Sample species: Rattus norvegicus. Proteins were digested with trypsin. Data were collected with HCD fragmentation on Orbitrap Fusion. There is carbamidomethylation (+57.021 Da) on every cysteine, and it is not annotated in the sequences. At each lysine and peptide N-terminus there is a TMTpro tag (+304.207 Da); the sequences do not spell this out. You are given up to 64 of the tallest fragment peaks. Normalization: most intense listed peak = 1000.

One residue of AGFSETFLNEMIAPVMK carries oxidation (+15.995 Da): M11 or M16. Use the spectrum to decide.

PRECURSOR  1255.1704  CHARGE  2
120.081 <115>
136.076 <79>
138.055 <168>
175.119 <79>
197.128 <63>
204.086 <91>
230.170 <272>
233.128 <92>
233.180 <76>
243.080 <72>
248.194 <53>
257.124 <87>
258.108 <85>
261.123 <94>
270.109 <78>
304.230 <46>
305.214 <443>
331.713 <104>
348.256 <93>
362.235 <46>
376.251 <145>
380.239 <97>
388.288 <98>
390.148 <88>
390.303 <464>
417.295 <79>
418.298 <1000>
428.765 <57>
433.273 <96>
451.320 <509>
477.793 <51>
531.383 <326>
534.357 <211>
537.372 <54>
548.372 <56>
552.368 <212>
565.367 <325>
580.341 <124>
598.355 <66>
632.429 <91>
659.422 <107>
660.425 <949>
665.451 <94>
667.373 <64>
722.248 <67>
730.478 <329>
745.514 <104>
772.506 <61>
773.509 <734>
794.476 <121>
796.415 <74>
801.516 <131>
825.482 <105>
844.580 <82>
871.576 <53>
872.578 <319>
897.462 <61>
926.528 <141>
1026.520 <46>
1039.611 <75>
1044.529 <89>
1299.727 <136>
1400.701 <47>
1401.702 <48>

Site: M16. Peptide: AGFSETFLNEMIAPVM[+15.9949]K. y2 at 598.355 and y4 at 794.476: consistent with M16, not with M11.

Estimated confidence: 0.99
Assignments: 120.081 immonium F, 305.214 whole tag, 348.256 a1, 376.251 b1, 433.273 b2, 451.320 y1, 534.357 y2-CH4SO, 580.341 b3, 598.355 y2, 667.373 b4, 730.478 y4-CH4SO, 794.476 y4, 796.415 b5, 801.516 y5-CH4SO, 897.462 b6, 1026.520 b7-H2O, 1044.529 b7, 1400.701 b10, 1401.702 b10 iso1